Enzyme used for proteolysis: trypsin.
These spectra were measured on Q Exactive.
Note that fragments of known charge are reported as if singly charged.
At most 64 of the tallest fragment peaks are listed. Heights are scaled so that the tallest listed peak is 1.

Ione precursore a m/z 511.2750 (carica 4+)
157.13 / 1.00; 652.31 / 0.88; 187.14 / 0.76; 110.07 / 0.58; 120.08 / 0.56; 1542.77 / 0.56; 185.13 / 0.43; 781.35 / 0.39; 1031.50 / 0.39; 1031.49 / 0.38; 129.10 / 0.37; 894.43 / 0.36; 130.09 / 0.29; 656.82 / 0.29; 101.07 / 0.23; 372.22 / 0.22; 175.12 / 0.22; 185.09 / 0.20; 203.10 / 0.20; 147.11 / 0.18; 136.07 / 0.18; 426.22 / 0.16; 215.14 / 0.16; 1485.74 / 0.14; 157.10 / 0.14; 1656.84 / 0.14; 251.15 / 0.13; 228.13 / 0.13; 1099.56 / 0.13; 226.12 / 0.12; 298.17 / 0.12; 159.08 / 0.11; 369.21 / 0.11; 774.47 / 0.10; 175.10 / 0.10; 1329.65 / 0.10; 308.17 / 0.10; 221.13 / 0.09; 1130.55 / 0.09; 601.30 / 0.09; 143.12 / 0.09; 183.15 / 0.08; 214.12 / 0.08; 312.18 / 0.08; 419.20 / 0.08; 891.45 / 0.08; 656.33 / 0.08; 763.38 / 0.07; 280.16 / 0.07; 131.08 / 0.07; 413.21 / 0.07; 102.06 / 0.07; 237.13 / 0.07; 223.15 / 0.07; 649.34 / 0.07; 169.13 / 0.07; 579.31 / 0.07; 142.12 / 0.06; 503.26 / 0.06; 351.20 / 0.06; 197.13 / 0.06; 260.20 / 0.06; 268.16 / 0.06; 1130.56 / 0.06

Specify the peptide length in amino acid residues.
A total of 19 residues.

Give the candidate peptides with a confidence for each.
ALTTIGGVQAVHLEPENHR (confidence 99%)

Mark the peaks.
101.07 = imm. Q; 102.06 = imm. E; 110.07 = imm. H; 129.10 = internal GV-28; 157.10 = internal GV; 157.13 = a2; 175.12 = y1; 185.09 = internal TT-18; 185.13 = b2; 187.14 = internal LT-28; 197.13 = internal LT-18; 203.10 = internal TT; 214.12 = internal GGV; 215.14 = internal LT; 223.15 = internal HL-28; 228.13 = internal VQ; 237.13 = internal VH; 251.15 = internal HL; 268.16 = b3-18; 308.17 = internal AVH; 312.18 = y2; 369.21 = b4-18; 426.22 = y3; 601.30 = y10^2+; 652.31 = y5; 656.33 = y11-18^2+; 656.82 = y11-17^2+; 763.38 = y14-17^2+; 781.35 = y6; 894.43 = y7; 1031.50 = y8; 1130.56 = y9; 1329.65 = y11; 1485.74 = y13; 1542.77 = y14

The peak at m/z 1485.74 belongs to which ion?
m/z 1485.74: y13, the last 13 residues (GVQAVHLEPENHR), charge 1+.

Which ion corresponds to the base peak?
At m/z 157.13 the ion is a2, which denotes the first 2 residues (AL), charge 1+, minus CO.

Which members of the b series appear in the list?
b2.